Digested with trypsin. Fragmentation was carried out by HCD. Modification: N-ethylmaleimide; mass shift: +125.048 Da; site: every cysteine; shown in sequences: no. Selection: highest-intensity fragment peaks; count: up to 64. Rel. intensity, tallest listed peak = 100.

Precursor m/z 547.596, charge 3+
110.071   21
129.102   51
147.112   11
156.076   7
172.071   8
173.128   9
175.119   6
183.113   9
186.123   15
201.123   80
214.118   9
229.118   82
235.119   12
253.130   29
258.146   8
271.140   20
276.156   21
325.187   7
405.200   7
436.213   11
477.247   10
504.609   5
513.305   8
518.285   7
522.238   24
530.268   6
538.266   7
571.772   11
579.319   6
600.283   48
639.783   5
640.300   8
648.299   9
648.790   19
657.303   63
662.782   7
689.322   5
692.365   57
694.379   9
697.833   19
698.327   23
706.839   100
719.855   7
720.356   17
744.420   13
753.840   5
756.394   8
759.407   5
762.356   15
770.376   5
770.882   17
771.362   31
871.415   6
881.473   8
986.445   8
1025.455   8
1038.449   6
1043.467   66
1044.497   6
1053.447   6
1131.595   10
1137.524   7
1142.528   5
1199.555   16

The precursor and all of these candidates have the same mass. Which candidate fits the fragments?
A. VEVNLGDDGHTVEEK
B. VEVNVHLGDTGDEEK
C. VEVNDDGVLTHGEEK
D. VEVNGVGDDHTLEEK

Choice D, VEVNGVGDDHTLEEK. Match counts for b and y ions: 10 for A, 9 for B, 9 for C and 19 for D.

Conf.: 0.99
Peak identities: 706.839 y13++, 229.118 b2, 201.123 a2, 1043.467 y9, 657.303 y12++, 129.102 y1-H2O, 600.283 y11++, 771.362 y14++, 522.238 y9++, 698.327 y13-NH3++, 110.071 imm(H), 276.156 y2, 271.140 int(VNG), 648.790 y12-NH3++, 697.833 y13-H2O++, 1199.555 y11, 762.356 y14-H2O++, 186.123 int(VN-CO), 571.772 y10++, 147.112 y1, 436.213 y7++, 214.118 int(VN), 648.299 y12-H2O++, 756.394 y6, 172.071 int(NG), 258.146 y2-H2O, 1025.455 y9-H2O, 986.445 y8, 518.285 y4, 405.200 y3, 871.415 y7, 770.376 b8, 1142.528 y10